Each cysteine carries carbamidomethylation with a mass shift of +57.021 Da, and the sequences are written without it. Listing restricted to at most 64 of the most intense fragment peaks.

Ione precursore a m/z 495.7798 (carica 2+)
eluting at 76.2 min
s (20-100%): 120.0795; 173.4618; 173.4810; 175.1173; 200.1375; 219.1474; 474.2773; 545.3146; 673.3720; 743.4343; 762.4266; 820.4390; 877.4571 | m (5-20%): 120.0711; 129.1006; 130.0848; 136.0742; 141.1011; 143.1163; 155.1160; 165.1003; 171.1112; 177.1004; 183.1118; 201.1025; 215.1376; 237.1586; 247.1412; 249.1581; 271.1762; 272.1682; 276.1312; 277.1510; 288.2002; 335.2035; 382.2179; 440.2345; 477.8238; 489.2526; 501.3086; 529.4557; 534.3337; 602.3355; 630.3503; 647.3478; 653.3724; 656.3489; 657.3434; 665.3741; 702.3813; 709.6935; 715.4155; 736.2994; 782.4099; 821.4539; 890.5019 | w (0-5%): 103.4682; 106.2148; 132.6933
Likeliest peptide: LGFQAWLR
ID confidence: 99%
Mods: none | Elemental formula: C48H71N13O10 | Monoisotopic mass: 989.5447 Da | Precursor error: +0.4 ppm | Explained intensity: 38% | Backbone bonds with an ion: 7 of 7 | Observed mass: 989.545 Da
Peak identities:
Imm-F	120.0795
a2	143.1163
b2	171.1112
y1	175.1173
y2-NH3	271.1762
y2	288.2002
y3	474.2773
y4	545.3146
y5-NH3	656.3489
y5	673.3720
y6	820.4390
y7	877.4571

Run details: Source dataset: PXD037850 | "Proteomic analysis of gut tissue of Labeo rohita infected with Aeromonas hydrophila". The sample material stems from Labeo rohita. Sample details: material: intestine tissue; treatment: vehicle (PBS injection); time: 48 hours post infection. The sample was digested using trypsin. Run on Orbitrap Fusion, fragmented with HCD.